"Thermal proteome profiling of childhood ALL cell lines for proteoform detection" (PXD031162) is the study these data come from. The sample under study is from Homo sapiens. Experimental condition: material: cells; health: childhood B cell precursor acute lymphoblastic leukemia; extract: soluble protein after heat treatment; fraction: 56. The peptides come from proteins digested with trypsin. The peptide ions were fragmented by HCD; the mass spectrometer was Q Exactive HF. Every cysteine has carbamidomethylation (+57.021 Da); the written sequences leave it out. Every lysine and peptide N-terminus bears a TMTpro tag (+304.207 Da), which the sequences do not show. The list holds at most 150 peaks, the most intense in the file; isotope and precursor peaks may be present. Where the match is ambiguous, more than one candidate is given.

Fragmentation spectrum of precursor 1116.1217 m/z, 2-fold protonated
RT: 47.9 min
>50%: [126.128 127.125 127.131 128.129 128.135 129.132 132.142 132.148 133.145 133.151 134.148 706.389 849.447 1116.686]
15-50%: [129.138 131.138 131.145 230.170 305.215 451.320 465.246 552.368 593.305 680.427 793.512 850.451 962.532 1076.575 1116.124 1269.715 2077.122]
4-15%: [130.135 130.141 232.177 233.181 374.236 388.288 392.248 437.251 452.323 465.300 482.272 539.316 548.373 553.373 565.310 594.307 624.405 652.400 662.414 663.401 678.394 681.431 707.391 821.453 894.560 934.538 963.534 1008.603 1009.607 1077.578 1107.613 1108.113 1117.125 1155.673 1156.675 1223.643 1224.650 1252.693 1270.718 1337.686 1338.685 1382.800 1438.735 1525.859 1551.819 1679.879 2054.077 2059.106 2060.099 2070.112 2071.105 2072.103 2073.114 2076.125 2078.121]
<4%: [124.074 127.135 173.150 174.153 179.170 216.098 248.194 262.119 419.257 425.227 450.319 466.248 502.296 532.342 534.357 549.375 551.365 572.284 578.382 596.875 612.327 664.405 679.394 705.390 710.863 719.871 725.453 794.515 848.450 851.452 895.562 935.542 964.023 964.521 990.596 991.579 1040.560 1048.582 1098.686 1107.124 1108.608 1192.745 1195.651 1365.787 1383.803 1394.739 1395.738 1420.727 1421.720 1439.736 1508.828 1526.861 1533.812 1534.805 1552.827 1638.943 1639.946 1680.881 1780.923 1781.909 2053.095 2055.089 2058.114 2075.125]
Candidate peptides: {"CQLE(me)INFNTLQTK": "strong"}
PTMs: methylation on E4
Precursor mass error: +0.5 ppm
Share of listed intensity explained: 85%
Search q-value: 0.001
Assigned peaks:
126.128 → reporter ion
127.125 → reporter ion
127.131 → reporter ion
127.135 → reporter ion
128.129 → reporter ion
128.135 → reporter ion
129.132 → reporter ion
129.138 → reporter ion
130.135 → reporter ion
130.141 → reporter ion
131.138 → reporter ion
131.145 → reporter ion
132.142 → reporter ion
132.148 → reporter ion
133.145 → reporter ion
133.151 → reporter ion
134.148 → reporter ion
216.098 → internal NT
262.119 → internal NF
305.215 → tag ion
437.251 → a1+
451.320 → y1+
452.323 → y1+ 13C
465.246 → b1+
466.248 → b1+ 13C
534.357 → y2-H2O+
552.368 → y2+
553.373 → y2+ 13C
565.310 → a2+
593.305 → b2+
594.307 → b2+ 13C
662.414 → y3-H2O+
663.401 → y3-NH3+
664.405 → y3-NH3+ 13C
678.394 → a3+
679.394 → a3+ 13C
680.427 → y3+
681.431 → y3+ 13C
706.389 → b3+
707.391 → b3+ 13C
793.512 → y4+
794.515 → y4+ 13C
821.453 → a4+
849.447 → b4+
850.451 → b4+ 13C
851.452 → b4+ 13C2
894.560 → y5+
895.562 → y5+ 13C
934.538 → a5+
935.542 → a5+ 13C
962.532 → b5+
963.534 → b5+ 13C
990.596 → y6-H2O+
991.579 → y6-NH3+
1008.603 → y6+
1009.607 → y6+ 13C
1048.582 → a6+
1076.575 → b6+
1077.578 → b6+ 13C
1107.124 → precursor-H2O++
1107.613 → precursor-NH3++
1108.113 → precursor-NH3++ 13C
1108.608 → precursor-NH3++ 13C2
1116.124 → precursor++
1155.673 → y7+
1156.675 → y7+ 13C
1195.651 → a7+
1223.643 → b7+
1224.650 → b7+ 13C
1252.693 → y8-NH3+
1269.715 → y8+
1270.718 → y8+ 13C
1337.686 → b8+
1338.685 → b8+ 13C
1382.800 → y9+
1383.803 → y9+ 13C
1420.727 → b9-H2O+
1421.720 → b9-H2O+ 13C
1438.735 → b9+
1439.736 → b9+ 13C
1508.828 → y10-NH3+
1525.859 → y10+
1526.861 → y10+ 13C
1533.812 → b10-H2O+
1534.805 → b10-NH3+
1551.819 → b10+
1552.827 → b10+ 13C
1638.943 → y11+
1639.946 → y11+ 13C
1679.879 → b11+
1680.881 → b11+ 13C
1780.923 → b12+